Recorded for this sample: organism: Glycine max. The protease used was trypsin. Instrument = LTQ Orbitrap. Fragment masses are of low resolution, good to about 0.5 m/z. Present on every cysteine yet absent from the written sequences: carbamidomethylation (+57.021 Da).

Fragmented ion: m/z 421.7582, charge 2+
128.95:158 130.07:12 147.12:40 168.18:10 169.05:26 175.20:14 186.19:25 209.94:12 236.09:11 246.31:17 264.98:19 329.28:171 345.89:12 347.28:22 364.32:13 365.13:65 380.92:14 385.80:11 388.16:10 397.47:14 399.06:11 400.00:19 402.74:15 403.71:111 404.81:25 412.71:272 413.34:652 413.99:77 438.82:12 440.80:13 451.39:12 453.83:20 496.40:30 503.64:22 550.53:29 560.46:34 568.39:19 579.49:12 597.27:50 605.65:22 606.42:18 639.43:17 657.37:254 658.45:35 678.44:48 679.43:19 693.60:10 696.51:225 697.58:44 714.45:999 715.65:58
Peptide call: KGPGGVTVK
Probability correct: 99%
Elemental formula: C37H67N11O11 | Calculated monoisotopic mass: 841.5022 Da | Cleavages seen: 6 of 8 | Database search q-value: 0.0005 | Order not shown by the fragments: G4-V6
Ions assigned:
147.12 → y1
169.05 → b2-NH3
186.19 → b2
329.28 → y3-H2O or y7 2+
347.28 → y3
412.71 → precursor-H2O 2+
496.40 → b6
560.46 → y6
597.27 → b7
657.37 → y7
658.45 → y7 isotope
678.44 → b8-H2O
696.51 → b8
714.45 → y8